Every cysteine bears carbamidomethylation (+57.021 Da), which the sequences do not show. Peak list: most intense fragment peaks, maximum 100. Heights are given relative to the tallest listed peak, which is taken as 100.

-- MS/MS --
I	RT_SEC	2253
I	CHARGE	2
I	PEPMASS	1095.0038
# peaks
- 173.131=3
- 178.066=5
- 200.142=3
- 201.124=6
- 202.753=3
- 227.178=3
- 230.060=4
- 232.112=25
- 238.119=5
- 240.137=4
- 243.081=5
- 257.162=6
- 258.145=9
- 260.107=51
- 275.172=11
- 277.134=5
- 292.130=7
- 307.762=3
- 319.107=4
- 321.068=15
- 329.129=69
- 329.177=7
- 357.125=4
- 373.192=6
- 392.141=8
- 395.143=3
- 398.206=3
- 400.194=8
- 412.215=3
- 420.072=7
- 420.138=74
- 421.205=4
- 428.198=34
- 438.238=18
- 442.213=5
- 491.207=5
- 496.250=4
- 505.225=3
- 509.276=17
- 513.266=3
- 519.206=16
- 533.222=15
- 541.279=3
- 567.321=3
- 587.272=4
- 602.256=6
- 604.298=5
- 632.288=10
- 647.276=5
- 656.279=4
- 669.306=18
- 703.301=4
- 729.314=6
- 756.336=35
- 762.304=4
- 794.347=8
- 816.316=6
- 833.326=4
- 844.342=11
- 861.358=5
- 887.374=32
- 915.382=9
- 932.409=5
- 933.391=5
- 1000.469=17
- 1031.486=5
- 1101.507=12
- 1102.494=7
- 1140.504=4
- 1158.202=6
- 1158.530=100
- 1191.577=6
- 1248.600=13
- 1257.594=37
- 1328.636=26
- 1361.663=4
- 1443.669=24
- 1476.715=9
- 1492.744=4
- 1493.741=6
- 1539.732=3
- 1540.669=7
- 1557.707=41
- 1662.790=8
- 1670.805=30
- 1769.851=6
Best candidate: VCCVLNDAVGTLMSCAYQK, 99%
Modified residues: only the fixed ones
Elemental formula: C90H149N25O30S4
Monoisotopic mass: 2187.9785 Da
Error: +6.6 ppm
Neutral mass: 2187.993 Da
Residues whose order the peaks leave open: V1-C2, Q18-K19
Fragment ions: 1158.530 (y10); 420.138 (b3); 260.107 (b2); 1557.707 (y14); 1257.594 (y11); 756.336 (y6); 887.374 (y7); 1670.805 (y15); 1328.636 (y12); 232.112 (a2); 1443.669 (y13); 438.238 (y3); 669.306 (y5); 509.276 (y4); 1000.469 (y8); 519.206 (b4); 533.222 (internal CCVL); 321.068 (internal CC); 1101.507 (y9); 275.172 (y2); 844.342 (b7-NH3); 632.288 (b5); 258.145 (y2-NH3); 915.382 (b8-NH3); 392.141 (a3); 1540.669 (y14-NH3); 292.130 (internal YQ); 729.314 (b6-NH3); 373.192 (internal CVL); 1769.851 (y16); 257.162 (y2-H2O); 604.298 (a5); 932.409 (b8); 861.358 (b7); 421.205 (y3-NH3); 319.107 (internal SCA); 1140.504 (y10-H2O)

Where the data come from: Experimental condition: organism: Plasmodium falciparum; strain: NF54; extract: streptavidin pull-down of biotinylated proteins; method: nanoLC-MS/MS Orbitrap Exploris 480 DDA positive mode. Proteolysis: trypsin. Frag. method: HCD.